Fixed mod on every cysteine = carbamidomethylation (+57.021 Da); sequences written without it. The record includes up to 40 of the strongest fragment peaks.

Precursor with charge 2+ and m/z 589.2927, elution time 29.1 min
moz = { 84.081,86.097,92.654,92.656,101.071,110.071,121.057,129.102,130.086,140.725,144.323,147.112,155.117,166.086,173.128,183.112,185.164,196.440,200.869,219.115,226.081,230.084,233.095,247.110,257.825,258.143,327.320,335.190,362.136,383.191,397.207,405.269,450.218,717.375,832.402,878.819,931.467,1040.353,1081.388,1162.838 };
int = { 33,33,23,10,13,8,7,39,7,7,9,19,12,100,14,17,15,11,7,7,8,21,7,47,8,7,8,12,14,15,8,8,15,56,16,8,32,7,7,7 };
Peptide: VM[Oxidation]VDPAVDTSK
Reliability: near certain
Runners-up: none in contention
Formula: C49H84N12O19S; Calculated mass: 1176.5696 Da; Precursor mass error: +1.0 ppm; Matched intensity: 48%; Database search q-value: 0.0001; Protein: Filamin B (FLNB, A0A671XTP3); Protein positions: 1227-1237; Taxon: Sparus aurata; Residues whose order the peaks leave open: V1-M2, P5-V7, T9-S10
Marked peaks: 147.112 = y(1) +K, 335.190 = y(3) +TS, 450.218 = y(4) +D, 717.375 = y(7) +PAV, 832.402 = y(8) +D, 931.467 = y(9) +V, 247.110 = b(2) +VM[Oxidation], 129.102 = y(1)-H2O, 130.086 = y(1)-NH3, 183.112 = b(2)-CH4SO, 397.207 = b(4)-CH4SO, 219.115 = a(2), 362.136 = int M[Oxidation]VD, 383.191 = int VDPA, 84.081 = K-NH3 immonium

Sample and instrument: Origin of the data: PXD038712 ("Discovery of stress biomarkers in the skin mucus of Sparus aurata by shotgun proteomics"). In terms of species, the sample is from Sparus aurata. Conditions of this sample: material: skin mucus; treatment: hypoxia. The peptides come from proteins digested with trypsin. Acquisition instrument: Q Exactive.